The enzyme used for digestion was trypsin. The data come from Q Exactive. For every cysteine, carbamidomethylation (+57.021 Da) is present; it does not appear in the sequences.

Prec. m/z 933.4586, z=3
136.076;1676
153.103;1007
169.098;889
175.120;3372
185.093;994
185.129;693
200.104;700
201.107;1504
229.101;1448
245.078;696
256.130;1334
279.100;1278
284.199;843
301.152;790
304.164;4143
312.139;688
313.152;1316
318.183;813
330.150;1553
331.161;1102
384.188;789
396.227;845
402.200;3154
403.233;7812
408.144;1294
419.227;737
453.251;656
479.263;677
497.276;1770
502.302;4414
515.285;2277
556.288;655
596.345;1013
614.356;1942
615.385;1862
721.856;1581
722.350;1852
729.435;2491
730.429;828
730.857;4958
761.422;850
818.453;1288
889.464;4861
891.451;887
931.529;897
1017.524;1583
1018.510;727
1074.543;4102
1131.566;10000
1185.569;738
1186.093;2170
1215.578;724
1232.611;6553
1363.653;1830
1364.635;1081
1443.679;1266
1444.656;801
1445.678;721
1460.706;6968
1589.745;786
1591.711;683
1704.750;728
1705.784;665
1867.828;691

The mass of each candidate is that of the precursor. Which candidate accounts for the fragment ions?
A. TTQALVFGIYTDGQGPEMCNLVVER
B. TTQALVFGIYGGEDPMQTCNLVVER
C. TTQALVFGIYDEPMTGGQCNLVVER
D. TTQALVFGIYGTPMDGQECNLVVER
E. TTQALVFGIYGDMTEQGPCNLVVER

Selected: C, TTQALVFGIYDEPMTGGQCNLVVER. Compare the matched b and y ions: 16 for A, 16 for B, 23 for C, 17 for D and 16 for E.

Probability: 99%
Peak annotations:
- y(10), 1131.566
- y(3), 403.233
- y(13), 1460.706
- y(11), 1232.611
- y(13)^2, 730.857
- y(7), 889.464
- y(4), 502.302
- y(2), 304.164
- y(9), 1074.543
- y(1), 175.120
- b(4), 402.200
- y(6), 729.435
- b(5), 515.285
- b(6), 614.356
- y(5), 615.385
- y(13)-17^2, 722.350
- y(12), 1363.653
- b(5)-18, 497.276
- immonium Y, 136.076
- y(8), 1017.524
- y(13)-18^2, 721.856
- int PMT, 330.150
- int PM-28, 201.107
- int PM, 229.101
- b(3)-18, 313.152
- int YDE, 408.144
- b(8), 818.453
- int YD, 279.100
- y(13)-17, 1443.679
- b(3), 331.161
- b(6)-18, 596.345
- b(2)-18, 185.093
- b(9), 931.529
- b(7), 761.422
- int ALV, 284.199
- int FGI, 318.183
- int TQA, 301.152
- b(4)-18, 384.188
- y(14), 1589.745
- y(11)-17, 1215.578
- int QA, 200.104
- int DE, 245.078
- int AL, 185.129
- y(16), 1867.828
- int PMT-18, 312.139